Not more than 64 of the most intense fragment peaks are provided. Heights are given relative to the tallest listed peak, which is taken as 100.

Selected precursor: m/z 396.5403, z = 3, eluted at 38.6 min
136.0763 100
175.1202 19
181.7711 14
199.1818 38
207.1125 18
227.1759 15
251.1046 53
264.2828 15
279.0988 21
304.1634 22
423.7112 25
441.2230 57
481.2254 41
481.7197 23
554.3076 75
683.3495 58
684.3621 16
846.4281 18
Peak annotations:
136.0763: immonium Y
554.3076: y4
683.3495: y5
441.2230: y3
251.1046: internal DY-CO
481.2254: y7^2
199.1818: a2
423.7112: y6^2
304.1634: y2
279.0988: internal DY
175.1202: y1
227.1759: b2
Top hit: LLDYELHER
Match probability: 99%
Modified residues: none | Chemical formula: C53H82N14O17 | Monoisotopic mass: 1186.5982 Da | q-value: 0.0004 | Order not fixed by the main ion series: none

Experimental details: The sample was sourced from Arabidopsis thaliana. The proteins underwent trypsin digestion. Tandem mass spectra were obtained on Orbitrap Exploris 480 by means of HCD fragmentation.